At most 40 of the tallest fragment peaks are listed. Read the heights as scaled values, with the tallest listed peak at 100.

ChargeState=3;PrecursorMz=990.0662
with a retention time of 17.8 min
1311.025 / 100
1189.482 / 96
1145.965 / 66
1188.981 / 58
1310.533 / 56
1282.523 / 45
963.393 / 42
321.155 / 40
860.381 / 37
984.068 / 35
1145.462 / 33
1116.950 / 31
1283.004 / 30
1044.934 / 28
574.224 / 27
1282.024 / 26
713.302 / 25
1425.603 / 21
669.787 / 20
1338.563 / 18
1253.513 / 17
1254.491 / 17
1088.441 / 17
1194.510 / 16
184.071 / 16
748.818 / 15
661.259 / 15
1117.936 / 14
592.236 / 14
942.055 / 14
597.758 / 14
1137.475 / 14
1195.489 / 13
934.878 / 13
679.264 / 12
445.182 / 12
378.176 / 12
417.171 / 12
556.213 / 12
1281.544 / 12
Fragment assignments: 417.171 -> y4, 860.381 -> y10, 1137.475 -> y13, 1194.510 -> y14, 597.758 -> y14^2, 1281.544 -> y15, 1338.563 -> y16, 669.787 -> y16^2, 1425.603 -> y17, 713.302 -> y17^2, 748.818 -> y18^2, 934.878 -> y22^2, 963.393 -> y23^2, 1044.934 -> y24^2, 1088.441 -> y25^2, 1116.950 -> y26^2, 1145.462 -> y27^2, 1188.981 -> y28^2, 1253.513 -> y29^2, 1282.024 -> y30^2, 1310.533 -> y31^2, 592.236 -> b7, 679.264 -> b8, 184.071 -> b3-H2O, 445.182 -> b6-H2O, 574.224 -> b7-H2O, 661.259 -> b8-H2O, 1311.025 -> b32-H2O^2, 984.068 -> parent-H2O^3, 1145.965 -> y27^2 isotope, 1189.482 -> y28^2 isotope, 1282.523 -> y30^2 isotope
Peptide: GSGFGGESGGSYGGGEEASGSGGGYGGGSGKSSHS
Confidence: firm
Mods: none; Elemental formula: C118H170N38O53; Calculated monoisotopic mass: 2967.1775 Da; Error: -0.3 ppm; Matched intensity: 86%; Cleavages seen: 18 of 34; Source protein: Keratin, type I cytoskeletal 9 (KRT9, P35527); Location: 589-623; Taxon: Homo sapiens; Order not shown by the fragments: G1-F4, G14-E17, G23-Y25, G26-K31, S32-S35

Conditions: The sample is from Homo sapiens. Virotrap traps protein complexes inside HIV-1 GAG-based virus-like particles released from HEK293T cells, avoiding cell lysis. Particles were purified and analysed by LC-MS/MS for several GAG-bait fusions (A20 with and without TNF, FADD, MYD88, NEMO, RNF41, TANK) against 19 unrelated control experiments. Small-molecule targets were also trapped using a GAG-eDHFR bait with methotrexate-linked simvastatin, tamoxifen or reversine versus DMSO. The sample: strain: HEK293T; material: virus-like particles; genotype: GAG-unrelated bait (control). Fragmentation: HCD.